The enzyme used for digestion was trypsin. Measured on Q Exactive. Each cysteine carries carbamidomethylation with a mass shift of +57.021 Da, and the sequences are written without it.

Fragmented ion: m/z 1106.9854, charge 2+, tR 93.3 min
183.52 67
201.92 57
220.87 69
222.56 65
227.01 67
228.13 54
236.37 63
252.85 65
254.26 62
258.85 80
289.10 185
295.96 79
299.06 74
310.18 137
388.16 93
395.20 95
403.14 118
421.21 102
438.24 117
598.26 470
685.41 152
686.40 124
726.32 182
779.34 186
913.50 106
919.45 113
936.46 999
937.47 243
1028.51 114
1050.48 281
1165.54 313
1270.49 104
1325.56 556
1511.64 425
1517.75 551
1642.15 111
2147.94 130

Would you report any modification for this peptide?
No, none to report.

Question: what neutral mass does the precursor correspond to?
M = (m/z − 1.00728) × 2 = 2211.956 Da.

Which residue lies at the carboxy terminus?
Lysine, written K.

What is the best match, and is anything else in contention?
VSLNCQWCDNPLQCQYK
Confidence: 0.99
Other possibilities: n/a

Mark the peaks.
228.13 is LN internal; 289.10 is CQ internal; 310.18 is y2; 388.16 is LNC internal; 403.14 is NCQ internal; 421.21 is y3-17; 438.24 is y3; 598.26 is y4; 726.32 is y5; 919.45 is y7-17; 936.46 is y7; 1165.54 is y9; 1325.56 is y10; 1511.64 is y11

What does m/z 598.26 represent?
m/z 598.26 corresponds to y4, i.e. the last 4 residues (CQYK), charge 1+.

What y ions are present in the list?
y2, y3, y4, y5, y7, y9, y10 and y11.

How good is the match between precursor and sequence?
Calculation gives m/z 1106.9823, hence an error of +2.8 ppm.